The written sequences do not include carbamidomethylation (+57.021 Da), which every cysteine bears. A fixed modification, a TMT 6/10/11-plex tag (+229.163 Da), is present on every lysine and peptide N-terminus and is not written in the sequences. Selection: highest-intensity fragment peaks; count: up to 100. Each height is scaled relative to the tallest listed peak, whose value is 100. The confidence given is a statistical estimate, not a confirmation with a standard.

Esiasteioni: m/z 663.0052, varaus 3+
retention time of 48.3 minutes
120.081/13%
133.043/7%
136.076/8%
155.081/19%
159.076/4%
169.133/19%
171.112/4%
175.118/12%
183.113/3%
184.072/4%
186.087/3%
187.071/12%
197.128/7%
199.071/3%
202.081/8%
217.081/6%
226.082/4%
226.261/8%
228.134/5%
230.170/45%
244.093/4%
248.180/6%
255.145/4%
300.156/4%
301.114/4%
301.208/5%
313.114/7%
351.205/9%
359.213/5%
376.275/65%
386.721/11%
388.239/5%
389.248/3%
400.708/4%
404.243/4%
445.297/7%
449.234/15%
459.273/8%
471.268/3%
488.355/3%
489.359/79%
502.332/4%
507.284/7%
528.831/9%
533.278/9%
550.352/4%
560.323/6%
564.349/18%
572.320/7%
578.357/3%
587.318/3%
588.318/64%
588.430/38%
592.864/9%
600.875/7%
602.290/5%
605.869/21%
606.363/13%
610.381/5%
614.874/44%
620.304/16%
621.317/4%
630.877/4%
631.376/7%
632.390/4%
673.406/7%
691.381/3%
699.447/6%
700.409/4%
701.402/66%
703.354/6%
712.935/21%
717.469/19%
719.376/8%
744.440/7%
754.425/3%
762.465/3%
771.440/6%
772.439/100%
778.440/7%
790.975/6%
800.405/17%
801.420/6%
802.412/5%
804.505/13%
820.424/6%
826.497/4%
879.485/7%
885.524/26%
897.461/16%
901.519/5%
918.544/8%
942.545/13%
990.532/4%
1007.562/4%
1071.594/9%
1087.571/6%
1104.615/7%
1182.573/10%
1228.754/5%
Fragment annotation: {"175.118": "y1 +R", "389.248": "y3 +TL", "502.332": "y4 +L", "631.376": "y5 +E", "778.440": "y6 +F", "879.485": "y7 +T", "1007.562": "y8 +Q", "533.278": "b3 +SSE", "620.304": "b4 +S", "719.376": "b5 +V", "820.424": "b6 +T", "990.532": "y8-NH3", "602.290": "b4-H2O", "802.412": "b6-H2O", "691.381": "a5", "120.081": "Imm-F", "133.043": "Imm-C(cam)", "230.170": "whole tag"}
Rank 1: SSESVTCQTFELTLR
Chance of being right: 0.90
Lower-ranked matches: n/a
Error: +0.3 ppm
Explained intensity: 14%
Bond coverage: 11 of 14
Protein's organism: Homo sapiens
Observed mass: 1985.994 Da

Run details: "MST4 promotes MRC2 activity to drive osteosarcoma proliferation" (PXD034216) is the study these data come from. Sample: Homo sapiens. Sample details: strain: SaOS-2; material: osteosarcoma cells; tmt mix: MST4 overexpression and empty vector control, three replicates each. The enzyme used for digestion was trypsin. MS2 spectra: HCD, acquired on Orbitrap Fusion.